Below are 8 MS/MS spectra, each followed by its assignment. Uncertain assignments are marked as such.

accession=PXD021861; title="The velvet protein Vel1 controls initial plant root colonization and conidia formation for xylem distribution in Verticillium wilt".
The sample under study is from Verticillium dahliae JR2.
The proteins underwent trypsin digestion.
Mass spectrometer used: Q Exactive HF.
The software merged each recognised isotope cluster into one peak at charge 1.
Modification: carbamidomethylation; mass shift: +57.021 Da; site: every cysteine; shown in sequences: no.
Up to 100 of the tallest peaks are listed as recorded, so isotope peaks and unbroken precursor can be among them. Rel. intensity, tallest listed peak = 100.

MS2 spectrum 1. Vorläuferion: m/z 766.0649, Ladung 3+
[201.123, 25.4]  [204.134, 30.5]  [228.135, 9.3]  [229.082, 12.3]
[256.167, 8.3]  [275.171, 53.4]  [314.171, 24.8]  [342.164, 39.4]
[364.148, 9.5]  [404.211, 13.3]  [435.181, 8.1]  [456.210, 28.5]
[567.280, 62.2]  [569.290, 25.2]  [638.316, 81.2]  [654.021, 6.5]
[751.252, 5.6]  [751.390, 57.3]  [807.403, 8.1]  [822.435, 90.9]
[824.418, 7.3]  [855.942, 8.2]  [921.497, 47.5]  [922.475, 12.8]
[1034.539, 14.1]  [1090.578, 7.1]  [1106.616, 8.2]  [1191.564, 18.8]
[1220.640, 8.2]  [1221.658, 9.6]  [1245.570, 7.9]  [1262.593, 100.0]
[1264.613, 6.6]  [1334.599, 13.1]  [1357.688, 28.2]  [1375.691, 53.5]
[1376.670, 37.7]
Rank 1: [Acetyl]-ADLNLQEIHDALVAIAYEAGK
Estimated probability: 0.99
Molecular formula: C102H162N26O34
Bonds covered: 16 of 20
Assignments: 204.134 (y2), 275.171 (y3), 404.211 (y4), 567.280 (y5), 638.316 (y6), 751.390 (y7), 822.435 (y8), 921.497 (y9), 1220.640 (y12), 1357.688 (y13), 1034.539 (y19++), 229.082 (b2), 342.164 (b3), 456.210 (b4), 569.290 (b5), 1191.564 (b10), 1262.593 (b11), 1375.691 (b12), 855.942 (y16-NH3++), 1245.570 (b11-NH3), 314.171 (a3), 228.135 (LN internal), 256.167 (AIA internal), 364.148 (AYE internal)

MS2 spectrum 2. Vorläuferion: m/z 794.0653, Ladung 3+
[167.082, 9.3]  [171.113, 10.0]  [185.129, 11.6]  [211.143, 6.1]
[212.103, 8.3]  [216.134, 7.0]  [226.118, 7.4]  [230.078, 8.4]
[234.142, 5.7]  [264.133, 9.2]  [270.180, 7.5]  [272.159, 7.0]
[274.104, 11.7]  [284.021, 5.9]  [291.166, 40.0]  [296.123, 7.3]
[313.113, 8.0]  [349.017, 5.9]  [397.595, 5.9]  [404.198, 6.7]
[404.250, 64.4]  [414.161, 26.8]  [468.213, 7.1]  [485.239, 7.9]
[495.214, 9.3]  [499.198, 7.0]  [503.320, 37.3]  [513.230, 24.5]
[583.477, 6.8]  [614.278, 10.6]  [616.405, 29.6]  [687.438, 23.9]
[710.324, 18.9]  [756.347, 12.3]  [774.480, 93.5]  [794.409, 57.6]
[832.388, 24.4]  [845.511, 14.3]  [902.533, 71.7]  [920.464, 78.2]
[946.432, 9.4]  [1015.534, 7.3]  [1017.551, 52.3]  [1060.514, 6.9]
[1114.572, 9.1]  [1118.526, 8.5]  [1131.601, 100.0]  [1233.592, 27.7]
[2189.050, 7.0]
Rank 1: DGTGTVTAASSSTLNDGASALVLGSK
Estimated probability: 0.90
Molecular formula: C97H166N28O41
Bonds covered: 12 of 25
Assignments: 234.142 (y2), 291.166 (y3), 404.250 (y4), 503.320 (y5), 616.405 (y6), 687.438 (y7), 774.480 (y8), 845.511 (y9), 902.533 (y10), 1017.551 (y11), 1131.601 (y12), 274.104 (b3), 216.134 (y2-H2O), 1114.572 (y12-NH3), 313.113 (b4-H2O), 414.161 (b5-H2O), 513.230 (b6-H2O), 614.278 (b7-H2O), 756.347 (b9-H2O), 171.113 (LG internal), 185.129 (AL internal), 230.078 (ND internal), 270.180 (VLG internal), 272.159 (VTA internal)

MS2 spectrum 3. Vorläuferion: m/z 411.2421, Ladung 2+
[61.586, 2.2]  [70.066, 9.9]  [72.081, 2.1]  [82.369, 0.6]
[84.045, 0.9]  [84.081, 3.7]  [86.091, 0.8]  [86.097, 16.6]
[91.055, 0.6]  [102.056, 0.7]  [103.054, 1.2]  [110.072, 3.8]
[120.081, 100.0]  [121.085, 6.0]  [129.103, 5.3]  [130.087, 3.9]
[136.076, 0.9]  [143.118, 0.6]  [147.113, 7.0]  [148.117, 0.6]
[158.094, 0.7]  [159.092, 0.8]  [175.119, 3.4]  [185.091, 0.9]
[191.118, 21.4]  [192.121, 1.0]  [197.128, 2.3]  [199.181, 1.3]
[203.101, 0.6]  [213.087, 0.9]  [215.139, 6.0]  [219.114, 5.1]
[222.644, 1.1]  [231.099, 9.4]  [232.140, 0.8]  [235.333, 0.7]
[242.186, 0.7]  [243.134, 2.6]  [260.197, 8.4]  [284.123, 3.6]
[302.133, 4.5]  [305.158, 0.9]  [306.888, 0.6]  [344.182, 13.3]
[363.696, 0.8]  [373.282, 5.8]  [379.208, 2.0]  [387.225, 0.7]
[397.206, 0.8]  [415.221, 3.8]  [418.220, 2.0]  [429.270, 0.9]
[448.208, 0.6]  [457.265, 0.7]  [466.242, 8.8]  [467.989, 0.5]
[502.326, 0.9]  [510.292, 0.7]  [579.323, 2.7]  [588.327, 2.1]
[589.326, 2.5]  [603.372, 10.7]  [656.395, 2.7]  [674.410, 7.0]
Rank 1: FATELLK
Estimated probability: 0.99
Molecular formula: C39H64N8O11
Bonds covered: 6 of 6
Assignments: 147.113 (y1), 260.197 (y2), 373.282 (y3), 502.326 (y4), 603.372 (y5), 674.410 (y6), 219.114 (b2), 129.103 (y1-H2O), 130.087 (y1-NH3), 242.186 (y2-H2O), 656.395 (y6-H2O), 191.118 (a2), 203.101 (TE-CO internal), 213.087 (TE-H2O internal), 215.139 (EL-CO internal), 231.099 (TE internal), 243.134 (EL internal), 284.123 (ATE-H2O internal), 302.133 (ATE internal), 344.182 (TEL internal), 415.221 (ATEL internal), 457.265 (TELL internal), 84.045 (Imm-E-H2O), 84.081 (Imm-K-NH3), 86.097 (Imm-L/I), 102.056 (Imm-E), 120.081 (Imm-F), 121.085 (Imm-F iso1), 148.117 (y1 iso1), 192.121 (a2 iso1)

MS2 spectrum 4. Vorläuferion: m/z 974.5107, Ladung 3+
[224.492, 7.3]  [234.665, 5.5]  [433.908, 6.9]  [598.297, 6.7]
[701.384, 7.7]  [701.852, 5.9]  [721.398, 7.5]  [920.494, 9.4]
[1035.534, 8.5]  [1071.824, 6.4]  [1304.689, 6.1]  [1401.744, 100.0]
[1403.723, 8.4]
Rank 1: APSATYPLVIFSPGWGNPRLLYGAM[Oxidation]AR
Estimated probability: 0.60
Assignments: 1401.744 (b14)

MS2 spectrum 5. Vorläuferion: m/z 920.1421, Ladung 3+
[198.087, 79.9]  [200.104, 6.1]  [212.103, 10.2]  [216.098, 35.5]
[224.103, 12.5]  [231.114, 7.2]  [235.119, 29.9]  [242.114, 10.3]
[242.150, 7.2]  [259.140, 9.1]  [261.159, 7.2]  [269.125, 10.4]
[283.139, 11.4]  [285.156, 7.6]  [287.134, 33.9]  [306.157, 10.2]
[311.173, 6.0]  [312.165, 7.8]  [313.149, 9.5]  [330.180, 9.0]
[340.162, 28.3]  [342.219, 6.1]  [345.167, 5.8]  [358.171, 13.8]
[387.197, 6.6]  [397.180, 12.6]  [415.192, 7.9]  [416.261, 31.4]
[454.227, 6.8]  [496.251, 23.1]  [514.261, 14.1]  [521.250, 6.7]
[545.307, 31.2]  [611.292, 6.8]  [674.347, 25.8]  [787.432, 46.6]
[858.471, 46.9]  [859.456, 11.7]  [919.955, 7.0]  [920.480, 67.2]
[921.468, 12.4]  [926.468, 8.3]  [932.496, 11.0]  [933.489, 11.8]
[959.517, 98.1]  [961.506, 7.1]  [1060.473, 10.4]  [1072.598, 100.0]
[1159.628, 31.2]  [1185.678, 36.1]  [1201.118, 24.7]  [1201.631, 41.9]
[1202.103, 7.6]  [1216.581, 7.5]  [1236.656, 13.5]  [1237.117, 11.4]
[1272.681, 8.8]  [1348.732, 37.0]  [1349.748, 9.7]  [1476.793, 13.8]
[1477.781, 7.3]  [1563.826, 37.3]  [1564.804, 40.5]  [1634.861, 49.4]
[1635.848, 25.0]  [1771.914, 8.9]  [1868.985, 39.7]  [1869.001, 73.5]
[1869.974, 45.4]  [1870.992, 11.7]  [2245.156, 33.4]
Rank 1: GSAAAGVFTQPHASQYILTALEEGIAR
Estimated probability: 0.99
Molecular formula: C122H192N34O39
Bonds covered: 19 of 26
Assignments: 416.261 (y4), 545.307 (y5), 674.347 (y6), 787.432 (y7), 858.471 (y8), 959.517 (y9), 1072.598 (y10), 1185.678 (y11), 1348.732 (y12), 1476.793 (y13), 1563.826 (y14), 1634.861 (y15), 1771.914 (y16), 1868.985 (y17), 2245.156 (y20), 1201.118 (y22++), 1236.656 (y23++), 216.098 (b3), 287.134 (b4), 358.171 (b5), 415.192 (b6), 514.261 (b7), 342.219 (y3-NH3), 926.468 (y17-NH3++), 198.087 (b3-H2O), 269.125 (b4-H2O), 340.162 (b5-H2O), 397.180 (b6-H2O), 496.251 (b7-H2O), 259.140 (a4), 387.197 (a6), 200.104 (AAG internal), 235.119 (PH internal), 242.150 (GIA internal), 306.157 (PHA internal), 1869.974 (y17 iso1), 1870.992 (y17 iso2)

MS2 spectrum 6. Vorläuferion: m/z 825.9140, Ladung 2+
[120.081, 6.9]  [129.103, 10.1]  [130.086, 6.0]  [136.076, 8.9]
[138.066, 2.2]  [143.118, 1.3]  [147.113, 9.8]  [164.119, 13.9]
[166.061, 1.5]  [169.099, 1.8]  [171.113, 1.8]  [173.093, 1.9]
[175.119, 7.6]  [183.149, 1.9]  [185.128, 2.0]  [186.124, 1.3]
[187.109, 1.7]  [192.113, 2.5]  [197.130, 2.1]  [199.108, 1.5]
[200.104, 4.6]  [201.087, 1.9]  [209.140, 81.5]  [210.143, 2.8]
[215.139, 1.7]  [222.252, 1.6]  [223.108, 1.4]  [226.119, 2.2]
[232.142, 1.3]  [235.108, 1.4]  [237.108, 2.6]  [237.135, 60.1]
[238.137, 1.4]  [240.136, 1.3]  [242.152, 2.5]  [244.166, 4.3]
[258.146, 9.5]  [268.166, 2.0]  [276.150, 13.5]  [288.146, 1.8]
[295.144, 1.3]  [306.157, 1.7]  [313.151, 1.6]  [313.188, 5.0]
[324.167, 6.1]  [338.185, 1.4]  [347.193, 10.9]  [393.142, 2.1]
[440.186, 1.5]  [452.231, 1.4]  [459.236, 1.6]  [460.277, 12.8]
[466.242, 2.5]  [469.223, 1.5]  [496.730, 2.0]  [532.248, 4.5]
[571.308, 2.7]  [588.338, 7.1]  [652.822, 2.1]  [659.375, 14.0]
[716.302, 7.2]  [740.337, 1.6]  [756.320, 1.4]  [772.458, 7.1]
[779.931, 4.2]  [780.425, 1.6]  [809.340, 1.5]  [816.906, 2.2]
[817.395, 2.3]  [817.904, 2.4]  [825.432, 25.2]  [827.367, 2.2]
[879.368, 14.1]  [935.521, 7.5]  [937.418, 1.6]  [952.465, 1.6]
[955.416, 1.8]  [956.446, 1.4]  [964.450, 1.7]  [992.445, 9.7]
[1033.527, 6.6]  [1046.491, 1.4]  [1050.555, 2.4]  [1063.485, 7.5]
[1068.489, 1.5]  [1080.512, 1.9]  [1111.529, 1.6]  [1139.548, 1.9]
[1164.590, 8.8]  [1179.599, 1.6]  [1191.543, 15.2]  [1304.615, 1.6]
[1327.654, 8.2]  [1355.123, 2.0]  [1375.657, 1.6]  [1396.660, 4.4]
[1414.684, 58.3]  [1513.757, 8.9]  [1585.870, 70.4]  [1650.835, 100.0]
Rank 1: HVSYNDYLAQLAEK
Estimated probability: 0.90
Molecular formula: C74H111N19O24
Bonds covered: 13 of 13
Assignments: 147.113 (y1), 347.193 (y3), 460.277 (y4), 588.338 (y5), 659.375 (y6), 772.458 (y7), 935.521 (y8), 1050.555 (y9), 1164.590 (y10), 1327.654 (y11), 1414.684 (y12), 1513.757 (y13), 237.135 (b2), 324.167 (b3), 716.302 (b6), 879.368 (b7), 440.186 (b7++), 992.445 (b8), 496.730 (b8++), 1063.485 (b9), 532.248 (b9++), 1191.543 (b10), 1304.615 (b11), 652.822 (b11++), 1375.657 (b12), 129.103 (y1-H2O), 130.086 (y1-NH3), 258.146 (y2-H2O), 571.308 (y5-NH3), 1033.527 (y9-NH3), 1396.660 (y12-H2O), 306.157 (b3-H2O), 469.223 (b4-H2O), 209.140 (a2), 964.450 (a8), 816.906 (parent-H2O++), 817.395 (parent-NH3++), 169.099 (VS-H2O internal), 173.093 (AE-CO internal), 185.128 (LA internal), 187.109 (VS internal), 200.104 (AQ internal), 201.087 (AE internal), 242.152 (QL internal), 313.188 (LAQ internal), 393.142 (YND internal), 136.076 (Imm-Y), 210.143 (a2 iso1), 238.137 (b2 iso1), 817.904 (parent-NH3++ iso1)

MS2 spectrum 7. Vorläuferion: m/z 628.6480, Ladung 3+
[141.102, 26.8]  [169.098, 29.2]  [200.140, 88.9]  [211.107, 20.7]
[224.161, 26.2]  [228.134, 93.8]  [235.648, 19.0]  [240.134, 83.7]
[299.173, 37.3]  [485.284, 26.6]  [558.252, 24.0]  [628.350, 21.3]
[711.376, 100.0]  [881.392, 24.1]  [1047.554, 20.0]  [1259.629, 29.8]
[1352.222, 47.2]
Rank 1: NLAPAASPDAQHPEAAAPR
Estimated probability: 0.90
Molecular formula: C80H126N26O27
Bonds covered: 6 of 18
Assignments: 485.284 (y5), 711.376 (y7), 1047.554 (y10), 1259.629 (y12), 228.134 (b2), 299.173 (b3), 211.107 (b2-NH3), 200.140 (a2), 141.102 (AP-CO internal), 169.098 (AP internal), 240.134 (APA internal)

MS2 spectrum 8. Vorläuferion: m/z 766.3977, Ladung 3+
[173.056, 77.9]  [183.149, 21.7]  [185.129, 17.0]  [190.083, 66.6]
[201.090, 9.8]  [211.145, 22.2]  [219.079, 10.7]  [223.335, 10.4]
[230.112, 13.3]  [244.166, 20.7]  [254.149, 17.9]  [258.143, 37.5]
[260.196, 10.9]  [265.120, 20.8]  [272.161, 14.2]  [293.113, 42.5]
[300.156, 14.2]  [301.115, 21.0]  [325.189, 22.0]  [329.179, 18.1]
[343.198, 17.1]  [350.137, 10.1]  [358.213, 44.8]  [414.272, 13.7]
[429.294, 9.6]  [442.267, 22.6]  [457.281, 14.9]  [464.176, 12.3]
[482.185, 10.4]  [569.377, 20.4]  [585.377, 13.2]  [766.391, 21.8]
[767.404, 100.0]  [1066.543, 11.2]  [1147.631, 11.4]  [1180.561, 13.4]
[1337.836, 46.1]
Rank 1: LASAVVEATQNFKPLFVYEGN
Estimated probability: 0.90
Molecular formula: C106H161N25O32
Bonds covered: 6 of 20
Assignments: 190.083 (y2), 482.185 (y4), 185.129 (b2), 272.161 (b3), 343.198 (b4), 442.267 (b5), 173.056 (y2-NH3), 301.115 (y3-H2O), 464.176 (y4-H2O), 254.149 (b3-H2O), 325.189 (b4-H2O), 244.166 (a3), 414.272 (a5), 183.149 (PL-CO internal), 211.145 (PL internal), 230.112 (TQ internal), 258.143 (SAV internal), 265.120 (YE-CO internal), 293.113 (YE internal), 300.156 (VEA internal), 350.137 (YEG internal), 358.213 (PLF internal), 457.281 (PLFV internal)